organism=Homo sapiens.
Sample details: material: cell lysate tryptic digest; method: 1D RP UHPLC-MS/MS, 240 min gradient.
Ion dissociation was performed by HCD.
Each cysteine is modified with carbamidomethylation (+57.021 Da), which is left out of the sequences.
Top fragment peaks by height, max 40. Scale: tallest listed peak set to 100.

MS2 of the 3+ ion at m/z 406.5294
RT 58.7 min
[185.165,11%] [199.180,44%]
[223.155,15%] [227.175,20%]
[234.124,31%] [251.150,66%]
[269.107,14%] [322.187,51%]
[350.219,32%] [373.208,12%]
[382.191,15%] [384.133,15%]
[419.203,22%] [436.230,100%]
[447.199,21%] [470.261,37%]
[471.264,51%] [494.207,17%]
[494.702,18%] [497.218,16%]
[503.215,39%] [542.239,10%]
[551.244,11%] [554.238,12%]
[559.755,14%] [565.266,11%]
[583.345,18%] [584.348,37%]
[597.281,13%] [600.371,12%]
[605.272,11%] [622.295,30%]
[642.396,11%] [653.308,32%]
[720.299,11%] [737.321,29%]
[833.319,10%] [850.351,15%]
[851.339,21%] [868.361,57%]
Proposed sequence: VLHMDGENFR (confidence 0.99)
Modified residues: none
Precursor error: +0.4 ppm
Intensity explained: 65%
Bonds covered: 8 of 9
Measured neutral mass: 1216.566 Da
Stretches of unproven order: F9-R10
Interpreted peaks:
[185.165,11%] [a2] [199.180,44%] [unknown]
[223.155,15%] [int. LH-CO] [227.175,20%] [unknown]
[234.124,31%] [unknown] [251.150,66%] [int. LH]
[269.107,14%] [int. HM] [322.187,51%] [y2]
[350.219,32%] [b3] [373.208,12%] [unknown]
[382.191,15%] [int. LHM] [384.133,15%] [int. HMD]
[419.203,22%] [y3-NH3] [436.230,100%] [y3]
[447.199,21%] [unknown] [470.261,37%] [unknown]
[471.264,51%] [unknown] [494.207,17%] [y8-H2O++]
[494.702,18%] [y8-NH3++] [497.218,16%] [int. LHMD]
[503.215,39%] [y8++] [542.239,10%] [unknown]
[551.244,11%] [y9-NH3++] [554.238,12%] [unknown]
[559.755,14%] [y9++] [565.266,11%] [unknown]
[583.345,18%] [unknown] [584.348,37%] [unknown]
[597.281,13%] [unknown] [600.371,12%] [unknown]
[605.272,11%] [y5-NH3] [622.295,30%] [y5]
[642.396,11%] [unknown] [653.308,32%] [b6]
[720.299,11%] [y6-NH3] [737.321,29%] [y6]
[833.319,10%] [unknown] [850.351,15%] [y7-H2O]
[851.339,21%] [y7-NH3] [868.361,57%] [y7]